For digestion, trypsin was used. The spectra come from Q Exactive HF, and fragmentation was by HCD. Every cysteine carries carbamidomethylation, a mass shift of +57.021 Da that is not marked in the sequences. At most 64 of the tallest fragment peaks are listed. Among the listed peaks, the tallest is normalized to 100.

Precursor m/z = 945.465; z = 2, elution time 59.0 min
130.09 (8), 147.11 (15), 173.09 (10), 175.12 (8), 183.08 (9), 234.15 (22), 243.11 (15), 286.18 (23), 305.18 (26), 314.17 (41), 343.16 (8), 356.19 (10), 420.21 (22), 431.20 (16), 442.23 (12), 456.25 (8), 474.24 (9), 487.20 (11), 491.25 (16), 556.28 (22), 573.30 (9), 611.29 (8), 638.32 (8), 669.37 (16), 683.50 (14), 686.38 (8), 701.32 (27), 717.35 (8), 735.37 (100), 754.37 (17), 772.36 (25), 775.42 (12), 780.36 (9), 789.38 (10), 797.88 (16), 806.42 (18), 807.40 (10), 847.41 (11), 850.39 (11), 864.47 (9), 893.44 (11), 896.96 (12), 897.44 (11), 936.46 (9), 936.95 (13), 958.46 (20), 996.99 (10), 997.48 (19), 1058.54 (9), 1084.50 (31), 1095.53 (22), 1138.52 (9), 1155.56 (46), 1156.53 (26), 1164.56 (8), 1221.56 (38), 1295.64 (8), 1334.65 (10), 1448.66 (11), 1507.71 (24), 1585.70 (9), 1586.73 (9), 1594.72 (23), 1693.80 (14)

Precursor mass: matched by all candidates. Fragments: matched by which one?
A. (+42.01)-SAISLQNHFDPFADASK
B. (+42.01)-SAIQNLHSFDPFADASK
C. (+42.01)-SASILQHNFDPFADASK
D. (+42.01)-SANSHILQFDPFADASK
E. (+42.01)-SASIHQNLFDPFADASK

Option B. For the b and y ions, the match counts are 13 for A, 22 for B, 12 for C, 12 for D and 13 for E.

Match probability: 0.99
Ion assignments: [(130.09, "y1-NH3"), (147.11, "y1"), (173.09, "a2"), (183.08, "b2-H2O"), (234.15, "y2"), (286.18, "a3"), (305.18, "y3"), (314.17, "b3"), (356.19, "int(IQN)"), (420.21, "y4"), (431.20, "int(DPFA)"), (442.23, "b4"), (487.20, "int(HSFD)"), (491.25, "y5"), (556.28, "b5"), (611.29, "y11 2+"), (638.32, "y6"), (669.37, "b6"), (717.35, "y7-H2O"), (735.37, "y7"), (780.36, "y14-NH3 2+"), (789.38, "b7-NH3"), (806.42, "b7"), (850.39, "y8"), (893.44, "b8"), (936.46, "p-H2O 2+"), (936.95, "p-NH3 2+"), (997.48, "y9"), (1084.50, "y10"), (1138.52, "b10-NH3"), (1155.56, "b10"), (1221.56, "y11"), (1334.65, "y12"), (1448.66, "y13"), (1585.70, "b14")]
Probably mixed in: TATSLAEGLSLVVSPDSIHSVAPENEGR, 3+, precursor 946.16. Ions: y1 175.12, y6 701.32, y9 958.46, y10 1095.53, y12 1295.64